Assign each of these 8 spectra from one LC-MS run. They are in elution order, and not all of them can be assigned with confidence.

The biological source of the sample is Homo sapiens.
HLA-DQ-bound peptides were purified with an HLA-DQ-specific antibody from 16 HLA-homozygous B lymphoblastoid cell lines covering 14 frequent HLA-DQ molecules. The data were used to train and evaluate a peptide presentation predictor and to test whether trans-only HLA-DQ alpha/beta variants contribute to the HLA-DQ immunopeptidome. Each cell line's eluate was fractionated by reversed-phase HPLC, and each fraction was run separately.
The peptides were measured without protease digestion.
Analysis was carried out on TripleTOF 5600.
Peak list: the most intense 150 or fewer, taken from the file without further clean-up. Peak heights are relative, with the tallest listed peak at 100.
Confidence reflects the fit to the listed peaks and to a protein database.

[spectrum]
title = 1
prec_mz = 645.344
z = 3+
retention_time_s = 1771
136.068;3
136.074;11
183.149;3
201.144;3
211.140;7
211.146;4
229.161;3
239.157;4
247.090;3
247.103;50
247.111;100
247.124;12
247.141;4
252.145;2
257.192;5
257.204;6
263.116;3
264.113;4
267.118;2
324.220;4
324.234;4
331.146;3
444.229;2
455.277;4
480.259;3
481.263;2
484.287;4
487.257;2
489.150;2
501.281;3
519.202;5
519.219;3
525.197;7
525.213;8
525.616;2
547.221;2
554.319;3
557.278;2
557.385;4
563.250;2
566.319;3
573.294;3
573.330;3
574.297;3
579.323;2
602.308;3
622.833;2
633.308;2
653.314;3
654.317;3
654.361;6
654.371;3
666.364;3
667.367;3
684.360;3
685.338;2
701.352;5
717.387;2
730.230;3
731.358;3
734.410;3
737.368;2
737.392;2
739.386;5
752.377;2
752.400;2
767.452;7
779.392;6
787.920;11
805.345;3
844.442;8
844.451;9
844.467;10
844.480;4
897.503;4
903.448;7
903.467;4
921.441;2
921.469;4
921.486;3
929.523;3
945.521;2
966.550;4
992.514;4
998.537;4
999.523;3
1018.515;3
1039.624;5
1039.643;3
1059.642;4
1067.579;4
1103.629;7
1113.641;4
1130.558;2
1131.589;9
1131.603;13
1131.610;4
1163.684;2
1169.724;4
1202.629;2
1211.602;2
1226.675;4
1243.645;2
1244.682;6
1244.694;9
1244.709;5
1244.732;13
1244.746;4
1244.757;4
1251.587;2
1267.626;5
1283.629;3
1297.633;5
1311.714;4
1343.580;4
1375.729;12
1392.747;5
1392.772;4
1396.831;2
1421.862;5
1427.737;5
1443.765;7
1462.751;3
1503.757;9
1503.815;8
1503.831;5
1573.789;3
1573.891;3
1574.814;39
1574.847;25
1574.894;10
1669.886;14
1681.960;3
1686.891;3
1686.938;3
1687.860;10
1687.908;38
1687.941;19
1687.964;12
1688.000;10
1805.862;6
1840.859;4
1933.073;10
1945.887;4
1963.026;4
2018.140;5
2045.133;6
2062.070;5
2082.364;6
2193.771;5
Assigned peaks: {"247.111": "y2+", "331.146": "internal MQA", "444.229": "internal LMQA", "654.361": "internal PLLMQA", "731.358": "b6-H2O+", "752.400": "b13++", "779.392": "b14-NH3++", "787.920": "b14++", "844.451": "b15++", "903.448": "b8-H2O+", "921.469": "b8+", "1018.515": "b9+", "1131.603": "b10+", "1226.675": "b11-H2O+", "1244.682": "b11+", "1311.714": "b12-CH4SO+", "1375.729": "b12+", "1574.814": "b14+", "1669.886": "b15-H2O+", "1687.908": "b15+"}
Interpretation: VSKMRM(+15.99)ATPLLMQALPM, 50%; or VSKM(+15.99)RMATPLLMQALPM, 50%
The fragments leave the site open.
Precursor neutral mass: 1933.010 Da

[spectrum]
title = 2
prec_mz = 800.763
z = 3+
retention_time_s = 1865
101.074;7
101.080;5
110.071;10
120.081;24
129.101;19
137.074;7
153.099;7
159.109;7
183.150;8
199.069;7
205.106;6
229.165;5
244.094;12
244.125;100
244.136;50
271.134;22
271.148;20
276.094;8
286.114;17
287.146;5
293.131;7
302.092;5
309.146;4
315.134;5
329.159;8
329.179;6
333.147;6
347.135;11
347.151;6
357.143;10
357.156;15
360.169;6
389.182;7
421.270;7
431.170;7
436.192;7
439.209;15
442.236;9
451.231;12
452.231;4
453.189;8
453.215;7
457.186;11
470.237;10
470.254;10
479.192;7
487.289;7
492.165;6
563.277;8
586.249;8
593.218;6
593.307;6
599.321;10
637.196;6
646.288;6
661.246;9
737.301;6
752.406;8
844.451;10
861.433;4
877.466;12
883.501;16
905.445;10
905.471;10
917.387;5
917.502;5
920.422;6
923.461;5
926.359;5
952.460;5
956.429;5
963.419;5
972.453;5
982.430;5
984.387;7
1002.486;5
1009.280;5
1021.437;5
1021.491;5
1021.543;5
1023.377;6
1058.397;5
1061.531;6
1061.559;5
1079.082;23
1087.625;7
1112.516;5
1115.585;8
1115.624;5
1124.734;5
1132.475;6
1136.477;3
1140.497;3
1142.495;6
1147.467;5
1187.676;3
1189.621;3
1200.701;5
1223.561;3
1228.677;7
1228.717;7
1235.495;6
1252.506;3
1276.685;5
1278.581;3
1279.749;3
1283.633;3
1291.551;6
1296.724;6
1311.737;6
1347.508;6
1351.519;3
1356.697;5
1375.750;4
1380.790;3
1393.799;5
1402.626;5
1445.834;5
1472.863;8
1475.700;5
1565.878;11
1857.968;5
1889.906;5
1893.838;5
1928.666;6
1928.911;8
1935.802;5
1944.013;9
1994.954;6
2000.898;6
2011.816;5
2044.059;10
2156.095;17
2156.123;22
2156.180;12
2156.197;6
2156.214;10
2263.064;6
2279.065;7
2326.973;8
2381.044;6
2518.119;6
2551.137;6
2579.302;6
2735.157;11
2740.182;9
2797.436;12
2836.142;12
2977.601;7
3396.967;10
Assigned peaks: {"159.109": "a2+", "244.125": "y2+", "752.406": "b13++", "844.451": "b15++", "877.466": "a8+", "905.471": "b8+", "1002.486": "b9+", "1079.082": "b20++", "1115.585": "b10+", "1200.701": "a11+", "1228.677": "b11+", "1375.750": "b12+", "2044.059": "b19+"}
Interpretation: VSKMRMATPLLM(+15.99)QALPMGALPQ, 90%
Matched intensity: 17%; Precursor neutral mass: 2399.267 Da

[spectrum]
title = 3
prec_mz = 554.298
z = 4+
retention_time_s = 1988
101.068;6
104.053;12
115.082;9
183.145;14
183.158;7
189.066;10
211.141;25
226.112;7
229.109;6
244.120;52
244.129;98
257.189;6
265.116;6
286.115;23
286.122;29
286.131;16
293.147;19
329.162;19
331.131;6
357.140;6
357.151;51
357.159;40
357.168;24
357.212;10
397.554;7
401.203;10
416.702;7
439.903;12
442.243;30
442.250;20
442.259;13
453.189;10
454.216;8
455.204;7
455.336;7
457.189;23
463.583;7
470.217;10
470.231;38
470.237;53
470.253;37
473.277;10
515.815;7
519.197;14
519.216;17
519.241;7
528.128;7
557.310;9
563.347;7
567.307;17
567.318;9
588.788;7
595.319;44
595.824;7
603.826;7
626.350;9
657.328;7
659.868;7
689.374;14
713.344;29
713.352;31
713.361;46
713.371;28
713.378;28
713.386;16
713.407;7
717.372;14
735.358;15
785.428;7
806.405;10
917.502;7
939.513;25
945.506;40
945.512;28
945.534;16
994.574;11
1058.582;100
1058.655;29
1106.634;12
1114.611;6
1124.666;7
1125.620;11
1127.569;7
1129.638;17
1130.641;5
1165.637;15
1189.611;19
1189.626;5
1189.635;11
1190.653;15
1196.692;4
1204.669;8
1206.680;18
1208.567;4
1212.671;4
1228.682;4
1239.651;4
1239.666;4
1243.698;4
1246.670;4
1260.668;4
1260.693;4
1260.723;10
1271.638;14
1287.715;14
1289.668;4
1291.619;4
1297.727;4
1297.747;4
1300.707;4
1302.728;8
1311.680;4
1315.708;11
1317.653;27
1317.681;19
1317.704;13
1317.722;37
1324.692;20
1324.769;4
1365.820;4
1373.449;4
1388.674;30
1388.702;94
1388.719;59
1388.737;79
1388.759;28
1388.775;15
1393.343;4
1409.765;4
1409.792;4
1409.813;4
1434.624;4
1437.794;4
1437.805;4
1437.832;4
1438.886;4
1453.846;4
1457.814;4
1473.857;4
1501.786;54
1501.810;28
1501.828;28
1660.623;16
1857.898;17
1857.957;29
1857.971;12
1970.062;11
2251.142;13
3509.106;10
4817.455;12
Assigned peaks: {"101.068": "imm. Q", "104.053": "imm. M", "244.129": "y2+", "286.122": "internal PMG", "357.159": "internal PMGA", "357.212": "y3+", "416.702": "b7++", "439.903": "b11+++", "463.583": "b12+++", "470.237": "internal PMGAL", "595.319": "b10++", "595.824": "b10++ M+1", "713.361": "y7+", "735.358": "b6+", "917.502": "a8+", "945.506": "b8+", "994.574": "b9-CH4SO+", "1058.582": "b9+", "1125.620": "b10-CH4SO+", "1189.635": "b10+", "1190.653": "b10+ M+1", "1317.681": "b11+", "1388.719": "b12+", "1437.805": "b13-CH4SO+", "1501.810": "b13+", "1857.957": "b17+"}
Interpretation: KM(+15.99)RMATPLLMQALPMGALPQ, 45%; or KMRM(+15.99)ATPLLMQALPMGALPQ, 40%
The fragments leave the site open.
Precursor neutral mass: 2213.163 Da

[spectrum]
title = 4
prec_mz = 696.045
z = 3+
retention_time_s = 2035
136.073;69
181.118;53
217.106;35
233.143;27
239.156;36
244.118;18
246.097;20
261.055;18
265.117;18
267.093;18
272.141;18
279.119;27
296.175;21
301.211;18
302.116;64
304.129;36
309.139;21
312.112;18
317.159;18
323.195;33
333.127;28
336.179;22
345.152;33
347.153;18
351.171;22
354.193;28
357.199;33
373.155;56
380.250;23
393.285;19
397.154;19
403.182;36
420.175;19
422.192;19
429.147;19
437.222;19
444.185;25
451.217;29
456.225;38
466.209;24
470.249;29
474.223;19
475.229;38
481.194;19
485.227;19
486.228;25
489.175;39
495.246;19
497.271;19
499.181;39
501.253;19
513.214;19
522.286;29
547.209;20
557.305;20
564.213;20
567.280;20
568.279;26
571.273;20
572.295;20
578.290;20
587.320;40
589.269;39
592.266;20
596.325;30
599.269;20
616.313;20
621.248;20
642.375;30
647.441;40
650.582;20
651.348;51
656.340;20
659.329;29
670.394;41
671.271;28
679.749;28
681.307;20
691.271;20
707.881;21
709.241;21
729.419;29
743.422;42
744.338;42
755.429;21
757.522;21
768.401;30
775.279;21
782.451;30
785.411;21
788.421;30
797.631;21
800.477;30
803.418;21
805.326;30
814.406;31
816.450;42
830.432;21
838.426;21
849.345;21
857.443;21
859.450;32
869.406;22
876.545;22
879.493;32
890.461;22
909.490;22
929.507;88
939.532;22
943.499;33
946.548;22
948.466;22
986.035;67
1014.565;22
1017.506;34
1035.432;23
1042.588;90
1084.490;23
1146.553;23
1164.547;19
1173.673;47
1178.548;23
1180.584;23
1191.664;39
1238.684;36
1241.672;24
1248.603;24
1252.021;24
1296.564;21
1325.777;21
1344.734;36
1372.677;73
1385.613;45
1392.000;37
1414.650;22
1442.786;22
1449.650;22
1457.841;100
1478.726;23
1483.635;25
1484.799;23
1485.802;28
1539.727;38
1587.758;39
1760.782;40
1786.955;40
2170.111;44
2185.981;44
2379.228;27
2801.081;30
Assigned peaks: {"351.171": "b6-H2O++", "357.199": "y4+", "587.320": "b10++", "651.348": "b11++", "743.422": "b13++", "785.411": "y8+", "788.421": "a7+", "816.450": "b7+", "929.507": "b8+", "986.035": "b18++", "1042.588": "b9+", "1173.673": "b10+", "1344.734": "a12+", "1372.677": "b12+", "1485.802": "b13+", "1786.955": "b16+"}
Interpretation: KMRMATPLLMQALPM(+15.99)GALP, 98%
Matched intensity: 17%; Precursor neutral mass: 2085.113 Da

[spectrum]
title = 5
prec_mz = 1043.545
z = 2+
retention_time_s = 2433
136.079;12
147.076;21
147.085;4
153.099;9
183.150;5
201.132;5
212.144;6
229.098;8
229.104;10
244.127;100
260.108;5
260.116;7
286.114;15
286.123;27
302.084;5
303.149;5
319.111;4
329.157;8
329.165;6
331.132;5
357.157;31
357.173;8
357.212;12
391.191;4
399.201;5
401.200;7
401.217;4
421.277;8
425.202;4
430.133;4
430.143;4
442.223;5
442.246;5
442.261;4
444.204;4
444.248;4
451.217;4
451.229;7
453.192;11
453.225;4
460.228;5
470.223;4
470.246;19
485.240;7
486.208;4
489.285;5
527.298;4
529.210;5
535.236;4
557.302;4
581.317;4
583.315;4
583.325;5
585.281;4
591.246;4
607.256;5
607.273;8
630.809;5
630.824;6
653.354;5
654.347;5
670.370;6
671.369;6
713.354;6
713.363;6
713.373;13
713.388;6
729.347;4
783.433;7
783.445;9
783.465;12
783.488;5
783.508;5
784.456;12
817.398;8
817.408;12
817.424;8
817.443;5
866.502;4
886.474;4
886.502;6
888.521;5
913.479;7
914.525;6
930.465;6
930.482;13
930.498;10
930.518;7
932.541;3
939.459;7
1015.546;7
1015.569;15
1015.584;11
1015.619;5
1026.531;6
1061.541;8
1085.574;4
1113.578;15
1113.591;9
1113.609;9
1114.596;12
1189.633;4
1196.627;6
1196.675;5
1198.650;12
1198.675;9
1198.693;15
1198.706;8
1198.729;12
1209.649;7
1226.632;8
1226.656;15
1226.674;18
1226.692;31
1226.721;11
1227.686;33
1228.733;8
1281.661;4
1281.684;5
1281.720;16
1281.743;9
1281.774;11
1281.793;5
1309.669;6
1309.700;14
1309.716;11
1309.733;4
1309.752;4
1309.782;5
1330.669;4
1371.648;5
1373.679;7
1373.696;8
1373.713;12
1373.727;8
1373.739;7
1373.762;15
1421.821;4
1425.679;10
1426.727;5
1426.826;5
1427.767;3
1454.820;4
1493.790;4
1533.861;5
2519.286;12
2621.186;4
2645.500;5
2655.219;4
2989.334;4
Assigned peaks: {"147.076": "y1+", "244.127": "y2+", "357.212": "y3+", "442.223": "b4-CH4SO+", "607.273": "b5+", "630.824": "b11++", "713.363": "y7+", "817.408": "b7+", "866.502": "b8-CH4SO+", "913.479": "b8-NH3+", "930.482": "b8+", "1061.541": "b9+", "1196.627": "b11-CH4SO+", "1309.716": "b12-CH4SO+", "1373.713": "b12+"}
Interpretation: MRM(+15.99)ATPLLMQALPMGALPQ, 60%; or M(+15.99)RMATPLLMQALPMGALPQ, 40%
The fragments leave the site open.
Precursor neutral mass: 2085.075 Da

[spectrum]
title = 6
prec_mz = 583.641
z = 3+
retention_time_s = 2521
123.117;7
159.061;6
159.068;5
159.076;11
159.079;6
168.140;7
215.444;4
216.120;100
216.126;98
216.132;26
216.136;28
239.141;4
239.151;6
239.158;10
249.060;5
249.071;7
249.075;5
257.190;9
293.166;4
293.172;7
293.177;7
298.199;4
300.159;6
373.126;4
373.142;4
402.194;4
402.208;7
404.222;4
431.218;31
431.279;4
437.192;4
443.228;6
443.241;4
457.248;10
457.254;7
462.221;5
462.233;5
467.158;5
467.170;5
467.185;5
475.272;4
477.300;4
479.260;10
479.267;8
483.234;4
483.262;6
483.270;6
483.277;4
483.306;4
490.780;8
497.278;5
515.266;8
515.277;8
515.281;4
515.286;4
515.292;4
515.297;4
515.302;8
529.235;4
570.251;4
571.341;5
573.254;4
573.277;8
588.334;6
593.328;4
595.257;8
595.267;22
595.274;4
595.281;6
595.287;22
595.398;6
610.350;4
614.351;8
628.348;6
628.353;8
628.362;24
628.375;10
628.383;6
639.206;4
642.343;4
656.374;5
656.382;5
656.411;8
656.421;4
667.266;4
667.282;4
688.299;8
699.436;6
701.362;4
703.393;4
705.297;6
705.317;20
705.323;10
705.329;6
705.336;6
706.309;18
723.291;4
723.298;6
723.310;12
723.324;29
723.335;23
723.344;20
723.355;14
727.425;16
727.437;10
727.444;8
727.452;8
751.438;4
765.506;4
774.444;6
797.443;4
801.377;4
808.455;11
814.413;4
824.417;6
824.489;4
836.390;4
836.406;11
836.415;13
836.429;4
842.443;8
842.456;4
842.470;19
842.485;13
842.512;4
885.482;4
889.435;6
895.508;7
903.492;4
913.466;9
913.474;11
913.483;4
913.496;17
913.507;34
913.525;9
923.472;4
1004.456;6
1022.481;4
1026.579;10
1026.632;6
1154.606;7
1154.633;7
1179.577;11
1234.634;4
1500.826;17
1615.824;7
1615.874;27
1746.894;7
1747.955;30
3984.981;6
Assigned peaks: {"159.076": "a2+", "249.071": "y2+", "300.159": "internal DAL", "402.208": "b4+", "404.222": "internal QKF", "457.254": "b9++", "462.233": "internal KFAD", "467.170": "y4+", "475.272": "internal QKFA", "497.278": "b5-H2O+", "515.277": "b5+", "595.267": "y5+", "610.350": "b6-H2O+", "628.362": "b6+", "699.436": "a7+", "705.323": "y6-H2O+", "706.309": "y6-NH3+", "723.335": "y6+", "727.437": "b7+", "808.455": "b15++", "836.415": "y7+", "842.470": "b8+", "889.435": "y8-H2O+", "895.508": "b9-H2O+", "913.496": "b9+", "1004.456": "y9-H2O+", "1022.481": "y9+", "1026.579": "b10+", "1154.633": "b11+", "1234.634": "y11+", "1500.826": "b14+", "1615.874": "b15+"}
Interpretation: DASKILVDALQKFADD, 99%
Matched intensity: 23%; Precursor neutral mass: 1747.901 Da

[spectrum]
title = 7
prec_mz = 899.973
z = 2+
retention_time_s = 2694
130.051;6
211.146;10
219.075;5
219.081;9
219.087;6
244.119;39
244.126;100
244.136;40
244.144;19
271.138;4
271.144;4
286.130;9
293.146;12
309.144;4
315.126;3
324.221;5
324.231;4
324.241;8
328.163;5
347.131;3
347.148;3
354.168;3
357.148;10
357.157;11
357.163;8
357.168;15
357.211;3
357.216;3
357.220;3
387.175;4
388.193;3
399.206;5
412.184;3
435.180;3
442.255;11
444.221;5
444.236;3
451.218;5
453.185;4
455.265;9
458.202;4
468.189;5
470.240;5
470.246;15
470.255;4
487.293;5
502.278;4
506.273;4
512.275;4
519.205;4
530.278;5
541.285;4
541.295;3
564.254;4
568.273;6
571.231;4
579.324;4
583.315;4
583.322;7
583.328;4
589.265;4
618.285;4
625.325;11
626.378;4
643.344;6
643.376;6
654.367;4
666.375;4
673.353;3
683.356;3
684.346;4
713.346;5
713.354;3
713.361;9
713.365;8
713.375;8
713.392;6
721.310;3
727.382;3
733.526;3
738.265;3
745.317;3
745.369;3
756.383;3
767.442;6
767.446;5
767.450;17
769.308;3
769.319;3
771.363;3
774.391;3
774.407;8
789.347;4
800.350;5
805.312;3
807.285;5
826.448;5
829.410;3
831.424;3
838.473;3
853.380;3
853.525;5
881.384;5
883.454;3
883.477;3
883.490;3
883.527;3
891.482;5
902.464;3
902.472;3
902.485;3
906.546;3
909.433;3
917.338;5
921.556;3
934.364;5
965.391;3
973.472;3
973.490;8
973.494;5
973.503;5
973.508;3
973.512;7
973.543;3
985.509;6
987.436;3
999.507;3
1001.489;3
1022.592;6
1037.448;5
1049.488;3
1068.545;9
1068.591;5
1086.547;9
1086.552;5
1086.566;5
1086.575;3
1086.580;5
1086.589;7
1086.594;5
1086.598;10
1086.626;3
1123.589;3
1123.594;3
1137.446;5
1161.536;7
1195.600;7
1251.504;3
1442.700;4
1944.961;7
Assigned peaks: {"130.051": "y1-NH3+", "219.081": "b2+", "244.126": "y2+", "324.231": "internal PLL", "357.157": "internal PMGA", "357.211": "y3+", "399.206": "internal LPMG", "444.221": "internal LMQA", "455.265": "internal PLLM", "470.240": "internal PMGAL", "530.278": "b5+", "583.328": "internal PLLMQ", "625.325": "b6-H2O+", "643.344": "b6+", "654.367": "internal PLLMQA", "713.365": "y7+", "756.383": "b7-H2O+", "774.407": "b7+", "826.448": "y8+", "891.482": "prec-NH3++", "902.464": "b8+", "973.490": "b9+", "1068.545": "b10-H2O+", "1086.566": "b10+", "1442.700": "b14+"}
Interpretation: M(+15.99)ATPLLMQALPMGALPQ, 95%
Matched intensity: 26%; Precursor neutral mass: 1797.931 Da

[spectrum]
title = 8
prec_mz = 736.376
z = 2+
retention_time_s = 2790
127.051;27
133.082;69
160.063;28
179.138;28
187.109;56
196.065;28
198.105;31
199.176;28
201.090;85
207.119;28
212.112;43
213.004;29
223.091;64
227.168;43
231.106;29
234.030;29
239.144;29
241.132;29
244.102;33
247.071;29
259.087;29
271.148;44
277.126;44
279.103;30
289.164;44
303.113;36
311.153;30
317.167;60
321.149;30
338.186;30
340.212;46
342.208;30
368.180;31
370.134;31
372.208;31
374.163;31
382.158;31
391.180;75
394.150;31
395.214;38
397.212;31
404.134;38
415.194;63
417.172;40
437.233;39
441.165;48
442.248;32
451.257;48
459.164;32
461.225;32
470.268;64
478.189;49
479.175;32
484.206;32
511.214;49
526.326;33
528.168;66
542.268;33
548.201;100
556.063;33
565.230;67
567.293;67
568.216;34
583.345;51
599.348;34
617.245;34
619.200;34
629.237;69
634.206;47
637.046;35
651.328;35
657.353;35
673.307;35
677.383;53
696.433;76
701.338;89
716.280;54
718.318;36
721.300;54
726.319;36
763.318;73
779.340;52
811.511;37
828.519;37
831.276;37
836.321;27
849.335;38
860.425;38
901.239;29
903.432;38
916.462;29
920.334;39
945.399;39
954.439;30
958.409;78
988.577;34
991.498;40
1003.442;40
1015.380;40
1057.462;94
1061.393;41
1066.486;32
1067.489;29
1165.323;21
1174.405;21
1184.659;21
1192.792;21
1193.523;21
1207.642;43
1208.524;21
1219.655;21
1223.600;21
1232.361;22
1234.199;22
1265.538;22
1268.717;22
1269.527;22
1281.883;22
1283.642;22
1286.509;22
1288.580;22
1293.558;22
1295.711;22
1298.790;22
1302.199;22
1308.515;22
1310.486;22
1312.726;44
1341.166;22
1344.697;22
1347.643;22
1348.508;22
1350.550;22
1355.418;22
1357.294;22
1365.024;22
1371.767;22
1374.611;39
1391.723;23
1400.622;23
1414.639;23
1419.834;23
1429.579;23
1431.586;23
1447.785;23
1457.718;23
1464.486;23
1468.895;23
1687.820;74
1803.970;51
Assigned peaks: {"199.176": "a2+", "227.168": "b2+", "247.071": "y2-H2O+", "342.208": "b3+", "526.326": "b5+", "548.201": "y5+", "583.345": "b6+", "696.433": "b7+", "1207.642": "b12+"}
Interpretation: ILDIAGLDIPADMD, 90%
Matched intensity: 8%; Precursor neutral mass: 1470.737 Da